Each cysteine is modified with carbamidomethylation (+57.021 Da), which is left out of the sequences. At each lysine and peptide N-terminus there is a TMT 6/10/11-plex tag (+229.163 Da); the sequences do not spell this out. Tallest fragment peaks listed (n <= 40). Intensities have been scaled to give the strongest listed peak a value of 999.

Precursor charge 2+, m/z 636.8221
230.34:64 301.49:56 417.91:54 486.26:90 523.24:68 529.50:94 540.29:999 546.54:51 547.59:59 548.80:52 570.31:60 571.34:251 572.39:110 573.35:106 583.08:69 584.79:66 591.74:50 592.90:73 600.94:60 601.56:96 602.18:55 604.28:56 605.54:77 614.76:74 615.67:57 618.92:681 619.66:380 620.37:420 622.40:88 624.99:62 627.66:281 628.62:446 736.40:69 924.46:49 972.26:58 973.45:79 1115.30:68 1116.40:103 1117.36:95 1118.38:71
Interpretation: AANYSSTSSR - 0.90
PTMs: only the fixed ones | Monoisotopic mass: 1271.6309 Da | Mass error: -1.0 ppm | Explained intensity: 17% | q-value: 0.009 | Protein match: Transmembrane protein 43 (Tmem43, Q9DBS1) | Protein positions: 2-11 | Protein's organism: Mus musculus | Measured neutral mass: 1271.630 Da
Interpreted peaks: 972.26 -> y9 | 486.26 -> b3 | 736.40 -> b5 | 924.46 -> b7 | 627.66 -> precursor-H2O^2+ | 628.62 -> precursor-NH3^2+

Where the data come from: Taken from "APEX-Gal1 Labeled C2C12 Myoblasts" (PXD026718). Sample species: Mus musculus. The sample: strain: C2C12; material: myoblast cells; treatment: APEX-galectin-1 proximity labeling; extract: streptavidin enrichment of biotinylated proteins. Protein digestion was performed with trypsin. The peptide ions were fragmented by CID; the mass spectrometer was Orbitrap Fusion. Expect fragment mass errors of up to 0.5 m/z.